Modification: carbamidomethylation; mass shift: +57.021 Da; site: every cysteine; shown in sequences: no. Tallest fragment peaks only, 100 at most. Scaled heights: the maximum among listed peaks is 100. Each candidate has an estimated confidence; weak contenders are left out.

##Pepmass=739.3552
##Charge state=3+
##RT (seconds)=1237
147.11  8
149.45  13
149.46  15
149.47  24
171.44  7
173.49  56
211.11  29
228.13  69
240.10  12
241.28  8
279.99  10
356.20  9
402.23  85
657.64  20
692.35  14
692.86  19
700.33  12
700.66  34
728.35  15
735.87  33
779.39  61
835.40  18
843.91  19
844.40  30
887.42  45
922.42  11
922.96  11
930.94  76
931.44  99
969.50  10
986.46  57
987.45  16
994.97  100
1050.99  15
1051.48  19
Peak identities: {"147.11": "y(1)", "211.11": "b(2)-NH3", "228.13": "b(2)", "356.20": "b(3)", "402.23": "y(4)", "692.35": "y(14)++", "692.86": "y(14)++ isotope", "735.87": "y(15)++", "779.39": "y(16)++", "835.40": "y(17)-NH3++", "843.91": "y(17)++", "887.42": "y(18)++", "922.42": "y(19)-NH3++", "930.94": "y(19)++", "931.44": "y(19)++ isotope", "969.50": "y(10)", "986.46": "y(20)-NH3++", "994.97": "y(20)++"}
Candidate peptides: {"VQQSSESSGNSRPQAEAAPGTK": "90%"}
Formula: C88H146N30O37 | Error: -1.2 ppm | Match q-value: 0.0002

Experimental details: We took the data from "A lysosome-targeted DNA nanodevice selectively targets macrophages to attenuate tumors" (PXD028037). Material from Mus musculus was analysed. The peptides come from proteins digested with trypsin. Measured on Orbitrap Fusion Lumos (HCD).